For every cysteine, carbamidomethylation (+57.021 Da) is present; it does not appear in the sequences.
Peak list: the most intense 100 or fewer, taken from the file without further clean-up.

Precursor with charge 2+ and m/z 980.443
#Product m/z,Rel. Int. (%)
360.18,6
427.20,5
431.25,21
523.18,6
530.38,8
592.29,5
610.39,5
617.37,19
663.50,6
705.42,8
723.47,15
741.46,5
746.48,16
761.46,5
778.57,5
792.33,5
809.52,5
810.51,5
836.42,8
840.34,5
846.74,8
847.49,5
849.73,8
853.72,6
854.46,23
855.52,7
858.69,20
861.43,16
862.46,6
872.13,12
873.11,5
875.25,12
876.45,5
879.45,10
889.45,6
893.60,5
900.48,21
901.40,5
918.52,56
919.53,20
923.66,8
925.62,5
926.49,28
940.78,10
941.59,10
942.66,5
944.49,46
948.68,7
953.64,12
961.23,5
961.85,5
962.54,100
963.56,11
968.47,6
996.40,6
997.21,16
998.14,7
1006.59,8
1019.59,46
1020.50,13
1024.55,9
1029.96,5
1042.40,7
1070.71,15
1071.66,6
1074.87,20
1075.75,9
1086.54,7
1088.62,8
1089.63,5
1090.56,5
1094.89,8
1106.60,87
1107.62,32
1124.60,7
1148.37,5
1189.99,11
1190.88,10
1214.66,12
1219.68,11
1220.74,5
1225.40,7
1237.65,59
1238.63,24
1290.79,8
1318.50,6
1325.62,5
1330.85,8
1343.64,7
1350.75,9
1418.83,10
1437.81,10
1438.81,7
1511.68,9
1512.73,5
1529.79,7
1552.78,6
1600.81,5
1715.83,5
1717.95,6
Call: LMYDSLMSTGDESVANAR (99%)
PTMs: none
Formula: C80H130N22O31S2
Explained intensity: 55%
Backbone bonds with an ion: 14 of 17
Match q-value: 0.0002
Organism: Chlamydomonas reinhardtii
Precursor neutral mass: 1958.871 Da
Matched peaks:
y3 +NAR: 360.18
y4 +A: 431.25
y5 +V: 530.38
y6 +S: 617.37
y7 +E: 746.48
y8 +D: 861.43
y9 +G: 918.52
y10 +T: 1019.59
y11 +S: 1106.60
y12 +M: 1237.65
y13 +L: 1350.75
y14 +S: 1437.81
y15 +D: 1552.78
y16 +Y: 1715.83
y16^2: 858.69
b4: 523.18
b5 +S: 610.39
b6 +L: 723.47
b7 +M: 854.46
b8 +S: 941.59
b9 +T: 1042.40
b11 +GD: 1214.66
b12 +E: 1343.64
b14 +SV: 1529.79
b15 +A: 1600.81
y9-H2O: 900.48
y11-H2O: 1088.62
y12-H2O: 1219.68
b5-H2O: 592.29
b6-H2O: 705.42
b7-H2O: 836.42
b9-H2O: 1024.55
b12-H2O: 1325.62
b14-H2O: 1511.68
b7 iso1: 855.52
y8 iso1: 862.46
y9 iso1: 919.53
b8 iso1: 942.66
y10 iso1: 1020.50
y11 iso1: 1107.62
y12-H2O iso1: 1220.74
y12 iso1: 1238.63
y14 iso1: 1438.81
b14-H2O iso1: 1512.73

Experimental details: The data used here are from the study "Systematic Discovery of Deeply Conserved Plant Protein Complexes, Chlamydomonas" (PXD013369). Sample organism: Chlamydomonas reinhardtii. Conditions of this sample: run type: fraction series; strain: UTEX 2337 (cell wall-less); material: whole cells; extract: nuclear extract (CelLytic PN kit); method: size exclusion fractionation (BioSep-SEC-s4000), Orbitrap Fusion; fraction: 27. For digestion, trypsin was used. MS2 resolution: low (0.5 m/z tolerance).